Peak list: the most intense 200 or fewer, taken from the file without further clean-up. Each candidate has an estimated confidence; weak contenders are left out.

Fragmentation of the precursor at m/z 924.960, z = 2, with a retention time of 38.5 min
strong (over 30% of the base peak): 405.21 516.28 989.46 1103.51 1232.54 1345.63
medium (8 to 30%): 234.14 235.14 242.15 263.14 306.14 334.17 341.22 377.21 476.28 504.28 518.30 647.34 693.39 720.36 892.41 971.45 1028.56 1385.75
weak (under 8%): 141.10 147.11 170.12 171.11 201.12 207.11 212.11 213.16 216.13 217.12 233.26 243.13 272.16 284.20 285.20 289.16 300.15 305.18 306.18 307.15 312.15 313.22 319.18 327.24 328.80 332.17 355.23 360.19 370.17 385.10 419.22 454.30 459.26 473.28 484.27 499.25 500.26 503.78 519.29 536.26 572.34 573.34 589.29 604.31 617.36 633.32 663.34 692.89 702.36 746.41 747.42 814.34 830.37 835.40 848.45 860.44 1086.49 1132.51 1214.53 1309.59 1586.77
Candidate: VYAAVLENPGDGFPNASK
Posterior probability: 99%
PTMs: none
Theoretical neutral mass: 1847.9054 Da
Matched intensity: 79%
Neutral mass: 1847.905 Da
Residues the ladder does not order: V1-Y2
Labelled peaks: 147.11 [y1], 171.11 [int AV], 213.16 [int VL], 216.13 [y2-H2O], 217.12 [y2-NH3], 234.14 [y2], 235.14 [a2], 242.15 [int AAV], 243.13 [int LE], 263.14 [b2], 284.20 [int AVL], 285.20 [int AVL M+1], 305.18 [y3], 306.14 [int YAA], 306.18 [a3], 334.17 [b3], 355.23 [int AAVL], 370.17 [int PNAS], 377.21 [a4], 405.21 [b4], 419.22 [y4], 476.28 [a5], 499.25 [y5-NH3], 504.28 [b5], 516.28 [y5], 617.36 [b6], 663.34 [y6], 720.36 [y7], 746.41 [b7], 835.40 [y8], 860.44 [b8], 892.41 [y9], 971.45 [y10-H2O], 989.46 [y10], 1086.49 [y11-NH3], 1103.51 [y11], 1214.53 [y12-H2O], 1232.54 [y12], 1345.63 [y13], 1586.77 [y16]

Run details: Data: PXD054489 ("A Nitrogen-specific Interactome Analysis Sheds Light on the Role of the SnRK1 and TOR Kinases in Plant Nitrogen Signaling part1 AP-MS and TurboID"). Organism(s): Arabidopsis thaliana. Digestion of the proteins employed trypsin. Analysis was carried out on Q Exactive.